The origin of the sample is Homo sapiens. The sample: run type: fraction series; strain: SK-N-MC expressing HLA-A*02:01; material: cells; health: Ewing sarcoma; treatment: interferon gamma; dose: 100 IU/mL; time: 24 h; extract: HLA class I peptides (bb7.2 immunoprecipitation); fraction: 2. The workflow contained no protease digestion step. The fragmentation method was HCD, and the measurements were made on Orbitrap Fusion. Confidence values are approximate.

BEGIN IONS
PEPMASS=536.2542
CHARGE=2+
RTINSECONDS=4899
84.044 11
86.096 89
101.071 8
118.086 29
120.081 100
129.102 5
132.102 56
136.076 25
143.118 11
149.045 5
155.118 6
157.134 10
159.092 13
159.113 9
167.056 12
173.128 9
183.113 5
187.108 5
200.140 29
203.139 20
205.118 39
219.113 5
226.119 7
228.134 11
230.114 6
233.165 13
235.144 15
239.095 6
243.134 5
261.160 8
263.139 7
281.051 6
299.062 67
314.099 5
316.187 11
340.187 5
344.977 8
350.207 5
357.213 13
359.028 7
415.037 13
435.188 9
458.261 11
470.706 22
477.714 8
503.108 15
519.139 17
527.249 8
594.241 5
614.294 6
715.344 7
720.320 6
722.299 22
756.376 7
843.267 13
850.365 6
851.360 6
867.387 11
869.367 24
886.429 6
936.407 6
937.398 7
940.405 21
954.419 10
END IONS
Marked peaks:
118.086 y1 +V
205.118 y2 +S
261.160 b2 +FL
720.320 b6
867.387 b7 +F
954.419 b8 +S
187.108 y2-H2O
850.365 b7-NH3
936.407 b8-H2O
937.398 b8-NH3
233.165 a2
527.249 prec-H2O^2+
84.044 Imm-E-H2O
86.096 Imm-L/I
120.081 Imm-F
Top hit: FLEENSFSV
Chance of being right: 0.75
Other candidates: LNSEYDFAL (confidence 0.05); LDKEM[Oxidation]SFSV (confidence 0.05)